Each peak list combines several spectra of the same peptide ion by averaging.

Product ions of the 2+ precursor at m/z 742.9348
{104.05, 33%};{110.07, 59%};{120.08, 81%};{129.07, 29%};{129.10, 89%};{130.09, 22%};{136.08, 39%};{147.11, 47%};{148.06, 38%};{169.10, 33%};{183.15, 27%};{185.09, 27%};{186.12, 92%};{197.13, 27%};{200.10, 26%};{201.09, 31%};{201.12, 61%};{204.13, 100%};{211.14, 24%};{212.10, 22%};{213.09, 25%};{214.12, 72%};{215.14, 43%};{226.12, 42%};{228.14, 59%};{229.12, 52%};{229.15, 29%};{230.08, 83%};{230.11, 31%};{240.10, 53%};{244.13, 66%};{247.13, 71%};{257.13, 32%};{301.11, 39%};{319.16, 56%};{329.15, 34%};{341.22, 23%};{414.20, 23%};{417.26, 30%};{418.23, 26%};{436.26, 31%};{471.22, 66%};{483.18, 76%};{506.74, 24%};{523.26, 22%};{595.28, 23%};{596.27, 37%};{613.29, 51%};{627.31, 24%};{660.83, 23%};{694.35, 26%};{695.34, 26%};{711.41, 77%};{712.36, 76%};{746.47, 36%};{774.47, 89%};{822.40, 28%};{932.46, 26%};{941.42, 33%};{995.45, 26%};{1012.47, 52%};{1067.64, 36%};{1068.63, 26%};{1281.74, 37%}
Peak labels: 147.11: y1+ +K; 204.13: y2+ +G; 319.16: y3+ +D; 418.23: y4+ +V; 711.41: y7+ +PPV; 417.26: b3+ +LFR; 774.47: b6+ +PFI; 436.26: b7++ +P; 1067.64: b9+ +PV; 1281.74: b11+ +VD; 129.10: y1-H2O+; 130.09: y1-NH3+; 186.12: y2-H2O+; 746.47: a6+; 120.08: imm(F); 1068.63: b9+ isotope
Putative IDs:
* LFRPFIPPVVDGK	99%
Molecular formula: C73H113N17O16; Calculated monoisotopic mass: 1483.8551 Da; Share of listed intensity explained: 32%; Protein's organism: Escherichia coli

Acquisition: The material is from Escherichia coli. Ions fragmented via HCD.